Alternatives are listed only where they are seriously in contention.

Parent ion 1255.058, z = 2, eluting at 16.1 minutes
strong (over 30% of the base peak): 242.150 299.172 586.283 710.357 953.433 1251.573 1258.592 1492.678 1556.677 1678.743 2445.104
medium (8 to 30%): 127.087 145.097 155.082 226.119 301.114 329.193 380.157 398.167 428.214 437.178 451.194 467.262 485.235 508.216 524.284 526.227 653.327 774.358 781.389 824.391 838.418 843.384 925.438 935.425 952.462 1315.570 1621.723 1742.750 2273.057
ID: GDAGPAGP[Oxidation]KGEPGSP[Oxidation]GENGAP[Oxidation]GQM[Oxidation]GPR (unlikely, 35%)
Precursor neutral mass: 2508.101 Da
Identified fragments: 226.119 is int(AGP), 299.172 is int(GP[Oxidation]K), 301.114 is b4, 329.193 is y3, 380.157 is b5-H2O, 398.167 is b5, 428.214 is int(P[Oxidation]KGE), 451.194 is b6-H2O, 467.262 is int(PAGP[Oxidation]K), 508.216 is b7-H2O, 524.284 is int(PAGP[Oxidation]KG), 526.227 is b7, 710.357 is y7-CH4SO, 774.358 is y7, 824.391 is b10, 838.418 is y9-CH4SO, 925.438 is a11, 935.425 is b11-H2O, 952.462 is y10-CH4SO, 953.433 is b11, 1251.573 is y13-CH4SO, 1315.570 is y13, 1492.678 is y16-CH4SO, 1556.677 is y16, 1621.723 is y17-CH4SO, 1678.743 is y18-CH4SO, 1742.750 is y18, 2273.057 is y25-CH4SO

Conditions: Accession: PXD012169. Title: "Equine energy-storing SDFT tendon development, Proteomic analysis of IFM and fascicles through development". Sample source (organism): Equus caballus. The sample: material: superficial digital flexor tendon fascicles. The digesting enzyme was trypsin. Instrument = Q Exactive.